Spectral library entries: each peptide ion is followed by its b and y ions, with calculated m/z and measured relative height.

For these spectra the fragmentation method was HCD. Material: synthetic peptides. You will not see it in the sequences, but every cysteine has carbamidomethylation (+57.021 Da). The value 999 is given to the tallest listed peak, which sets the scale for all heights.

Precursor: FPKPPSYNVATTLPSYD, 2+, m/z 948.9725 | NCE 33
(245.128, 36) [b(2)+]
(297.108, 396) [y(2)+]
(373.223, 65) [b(3)+]
(384.140, 116) [y(3)+]
(466.237, 45) [b(8)++]
(470.276, 22) [b(4)+]
(481.193, 999) [y(4)+]
(515.771, 88) [b(9)++]
(551.290, 63) [b(10)++]
(594.277, 81) [y(5)+]
(817.424, 30) [b(7)+]
(931.467, 119) [b(8)+]
(1030.536, 80) [b(9)+]
(1101.573, 76) [b(10)+]
(1202.620, 47) [b(11)+]
(1303.668, 76) [b(12)+]
(1416.752, 264) [b(13)+]

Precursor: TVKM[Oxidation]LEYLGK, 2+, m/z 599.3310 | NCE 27
(147.113, 67) [y(1)+]
(201.123, 145) [b(2)+]
(204.134, 241) [y(2)+]
(317.218, 75) [y(3)+]
(329.218, 33) [b(3)+]
(441.225, 15) [b(7)++]
(476.254, 31) [b(4)+]
(480.282, 110) [y(4)+]
(499.273, 999) [y(8)++]
(548.807, 109) [y(9)++]
(589.338, 27) [b(5)+]
(609.324, 61) [y(5)+]
(718.380, 54) [b(6)+]
(722.408, 105) [y(6)+]
(869.444, 236) [y(7)+]
(881.444, 34) [b(7)+]
(994.528, 59) [b(8)+]
(997.539, 269) [y(8)+]
(1051.549, 24) [b(9)+]
(1096.607, 5) [y(9)+]

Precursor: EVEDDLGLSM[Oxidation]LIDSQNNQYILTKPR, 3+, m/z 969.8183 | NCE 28
(175.119, 234) [y(1)+]
(229.118, 353) [b(2)+]
(272.172, 236) [y(2)+]
(358.161, 158) [b(3)+]
(400.267, 91) [y(3)+]
(473.188, 100) [b(4)+]
(501.314, 102) [y(4)+]
(588.215, 158) [b(5)+]
(614.398, 144) [y(5)+]
(727.482, 95) [y(6)+]
(731.394, 112) [y(12)++]
(788.908, 328) [y(13)++]
(845.450, 176) [y(14)++]
(901.992, 169) [y(15)++]
(975.509, 245) [y(16)++]
(1019.025, 725) [y(17)++]
(1075.567, 214) [y(18)++]
(1104.078, 999) [y(19)++]
(1160.620, 130) [y(20)++]
(1218.134, 131) [y(21)++]
(1275.647, 201) [y(22)++]
(1331.640, 107) [b(12)+]
(1340.168, 187) [y(23)++]

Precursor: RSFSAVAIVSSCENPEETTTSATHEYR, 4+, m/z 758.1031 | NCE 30
(175.119, 138) [y(1)+]
(324.677, 35) [b(6)++]
(338.182, 94) [y(2)+]
(360.195, 238) [b(7)++]
(416.737, 149) [b(8)++]
(466.272, 79) [b(9)++]
(467.225, 36) [y(3)+]
(549.278, 129) [b(5)+]
(604.284, 85) [y(4)+]
(648.346, 307) [b(6)+]
(705.331, 109) [y(5)+]
(719.383, 999) [b(7)+]
(761.344, 523) [y(13)++]
(776.369, 99) [y(6)+]
(818.366, 154) [y(14)++]
(832.468, 754) [b(8)+]
(863.401, 144) [y(7)+]
(882.887, 135) [y(15)++]
(931.536, 222) [b(9)+]
(962.903, 115) [y(16)++]
(964.448, 186) [y(8)+]
(1006.419, 206) [y(17)++]
(1018.568, 47) [b(10)+]
(1049.935, 408) [y(18)++]
(1065.496, 122) [y(9)+]
(1099.469, 78) [y(19)++]
(1166.544, 129) [y(10)+]
(1295.586, 85) [y(11)+]
(1521.682, 134) [y(13)+]

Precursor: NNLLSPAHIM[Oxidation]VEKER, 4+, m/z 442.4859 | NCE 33
(175.119, 283) [y(1)+]
(216.632, 24) [y(3)++]
(229.093, 340) [b(2)+]
(304.162, 101) [y(2)+]
(342.177, 93) [b(3)+]
(353.187, 76) [y(8)+++]
(376.866, 49) [y(9)+++]
(404.205, 62) [y(6)++]
(409.217, 735) [y(10)+++]
(432.257, 166) [y(3)+]
(438.227, 488) [y(11)+++]
(455.261, 28) [b(4)+]
(460.747, 136) [y(7)++]
(529.277, 642) [y(8)++]
(561.299, 118) [y(4)+]
(564.795, 331) [y(9)++]
(613.322, 999) [y(10)++]
(656.838, 705) [y(11)++]
(660.367, 146) [y(5)+]
(713.380, 117) [y(12)++]
(807.403, 186) [y(6)+]
(920.487, 124) [y(7)+]
(1057.546, 43) [y(8)+]

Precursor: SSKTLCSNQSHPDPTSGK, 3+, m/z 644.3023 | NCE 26
(147.113, 38) [y(1)+]
(204.134, 53) [y(2)+]
(291.166, 49) [y(3)+]
(303.166, 135) [b(3)+]
(351.177, 47) [y(7)++]
(404.214, 163) [b(4)+]
(419.706, 48) [y(8)++]
(489.267, 620) [y(5)+]
(503.735, 33) [b(9)++]
(517.298, 79) [b(5)+]
(604.294, 33) [y(6)+]
(615.780, 322) [b(11)++]
(627.789, 148) [y(12)++]
(677.329, 51) [b(6)+]
(701.346, 551) [y(7)+]
(707.804, 488) [y(13)++]
(721.820, 531) [b(13)++]
(764.346, 559) [y(14)++]
(764.361, 559) [b(7)+]
(814.870, 999) [y(15)++]
(838.405, 50) [y(8)+]
(864.386, 50) [b(16)++]
(878.918, 74) [y(16)++]
(892.897, 43) [b(17)++]
(925.437, 56) [y(9)+]
(1093.494, 28) [b(10)+]
(1230.553, 35) [b(11)+]

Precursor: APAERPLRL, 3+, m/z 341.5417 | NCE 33
(132.102, 20) [y(1)+]
(169.097, 62) [b(2)+]
(249.674, 20) [y(4)++]
(288.203, 18) [y(2)+]
(327.724, 86) [y(5)++]
(392.245, 111) [y(6)++]
(401.287, 15) [y(3)+]
(427.764, 999) [y(7)++]
(476.290, 267) [y(8)++]
(498.340, 205) [y(4)+]

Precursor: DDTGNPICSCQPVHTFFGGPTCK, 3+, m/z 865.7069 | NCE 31
(147.113, 280) [y(1)+]
(307.143, 392) [y(2)+]
(332.109, 156) [b(3)+]
(389.130, 152) [b(4)+]
(503.173, 98) [b(5)+]
(505.244, 237) [y(4)+]
(562.265, 275) [y(5)+]
(576.269, 193) [y(10)++]
(600.226, 76) [b(6)+]
(619.287, 677) [y(6)+]
(674.329, 323) [y(12)++]
(766.355, 494) [y(7)+]
(818.374, 184) [y(14)++]
(861.890, 538) [y(15)++]
(913.424, 474) [y(8)+]
(941.905, 470) [y(16)++]
(1014.471, 447) [y(9)+]
(1151.530, 585) [y(10)+]
(1347.651, 999) [y(12)+]
(1722.773, 112) [y(15)+]

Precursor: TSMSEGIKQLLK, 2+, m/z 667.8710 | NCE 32
(147.113, 659) [y(1)+]
(189.087, 676) [b(2)+]
(260.197, 357) [y(2)+]
(320.127, 96) [b(3)+]
(373.281, 151) [y(3)+]
(400.274, 50) [y(7)++]
(407.159, 123) [b(4)+]
(464.795, 69) [y(8)++]
(481.734, 61) [b(9)++]
(501.340, 276) [y(4)+]
(508.311, 495) [y(9)++]
(536.202, 35) [b(5)+]
(538.276, 44) [b(10)++]
(573.831, 903) [y(10)++]
(593.224, 67) [b(6)+]
(617.347, 523) [y(11)++]
(629.434, 469) [y(5)+]
(706.308, 83) [b(7)+]
(742.519, 113) [y(6)+]
(799.540, 747) [y(7)+]
(834.403, 59) [b(8)+]
(928.583, 411) [y(8)+]
(962.461, 198) [b(9)+]
(1015.615, 999) [y(9)+]
(1075.545, 238) [b(10)+]
(1146.655, 358) [y(10)+]
(1188.629, 127) [b(11)+]
(1233.687, 33) [y(11)+]

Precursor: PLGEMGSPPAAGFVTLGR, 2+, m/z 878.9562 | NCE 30
(175.119, 21) [y(1)+]
(211.144, 124) [b(2)+]
(232.140, 28) [y(2)+]
(268.166, 98) [b(3)+]
(345.224, 22) [y(3)+]
(397.208, 258) [b(4)+]
(446.272, 55) [y(4)+]
(494.782, 31) [y(10)++]
(528.249, 63) [b(5)+]
(543.309, 288) [y(11)++]
(545.341, 26) [y(5)+]
(585.270, 26) [b(6)+]
(672.302, 102) [b(7)+]
(692.409, 16) [y(6)+]
(749.430, 79) [y(7)+]
(769.355, 18) [b(8)+]
(820.468, 68) [y(8)+]
(891.505, 40) [y(9)+]
(937.445, 11) [b(10)+]
(988.557, 197) [y(10)+]
(1008.482, 10) [b(11)+]
(1065.503, 4) [b(12)+]
(1085.610, 999) [y(11)+]
(1172.642, 148) [y(12)+]
(1229.664, 295) [y(13)+]
(1360.704, 161) [y(14)+]
(1489.747, 30) [y(15)+]
(1546.768, 110) [y(16)+]
(1659.852, 10) [y(17)+]

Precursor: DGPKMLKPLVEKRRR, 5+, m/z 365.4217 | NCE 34
(173.056, 47) [b(2)+]
(175.119, 999) [y(1)+]
(205.810, 284) [y(4)+++]
(281.847, 40) [y(6)+++]
(308.212, 230) [y(4)++]
(319.542, 67) [y(7)+++]
(351.893, 578) [y(8)+++]
(372.733, 191) [y(5)++]
(422.267, 662) [y(6)++]
(434.241, 61) [b(8)++]
(446.260, 30) [b(12)+++]
(478.809, 829) [y(7)++]
(490.784, 30) [b(9)++]
(527.336, 598) [y(8)++]
(529.244, 89) [b(5)+]
(591.383, 51) [y(9)++]
(642.328, 67) [b(6)+]
(647.925, 40) [y(10)++]
(713.445, 27) [y(11)++]

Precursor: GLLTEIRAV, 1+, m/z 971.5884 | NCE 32
(171.113, 52) [b(2)+]
(189.123, 16) [y(2)+]
(284.197, 145) [b(3)+]
(345.224, 117) [y(3)+]
(385.245, 160) [b(4)+]
(458.309, 999) [y(4)+]
(514.287, 285) [b(5)+]
(587.351, 54) [y(5)+]
(627.371, 109) [b(6)+]
(688.399, 53) [y(6)+]
(783.472, 570) [b(7)+]
(801.483, 75) [y(7)+]
(854.509, 139) [b(8)+]

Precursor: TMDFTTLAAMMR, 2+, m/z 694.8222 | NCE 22
(175.119, 60) [y(1)+]
(233.095, 462) [b(2)+]
(306.159, 115) [y(2)+]
(348.122, 522) [b(3)+]
(437.200, 217) [y(3)+]
(495.191, 193) [b(4)+]
(508.237, 351) [y(4)+]
(579.274, 597) [y(5)+]
(596.238, 129) [b(5)+]
(644.298, 18) [y(11)++]
(692.358, 371) [y(6)+]
(697.286, 63) [b(6)+]
(793.406, 627) [y(7)+]
(810.370, 95) [b(7)+]
(881.407, 81) [b(8)+]
(894.454, 605) [y(8)+]
(952.444, 52) [b(9)+]
(1041.522, 310) [y(9)+]
(1083.485, 23) [b(10)+]
(1156.549, 999) [y(10)+]

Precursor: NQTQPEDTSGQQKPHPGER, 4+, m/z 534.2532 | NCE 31
(175.119, 23) [y(1)+]
(199.103, 36) [y(5)+++]
(229.622, 46) [y(4)++]
(243.109, 235) [b(2)+]
(344.156, 59) [b(3)+]
(346.677, 39) [y(6)++]
(361.183, 29) [y(3)+]
(378.532, 22) [y(10)+++]
(407.543, 64) [y(11)+++]
(410.725, 27) [y(7)++]
(441.225, 53) [y(12)+++]
(458.236, 117) [y(4)+]
(472.215, 72) [b(4)+]
(479.567, 40) [y(13)+++]
(522.582, 53) [y(14)+++]
(554.933, 999) [y(15)+++]
(567.294, 168) [y(10)++]
(591.943, 280) [b(16)+++]
(610.810, 222) [y(11)++]
(631.301, 19) [y(17)+++]
(661.334, 123) [y(12)++]
(692.347, 143) [y(6)+]
(718.847, 232) [y(13)++]
(783.369, 114) [y(14)++]
(831.895, 618) [y(15)++]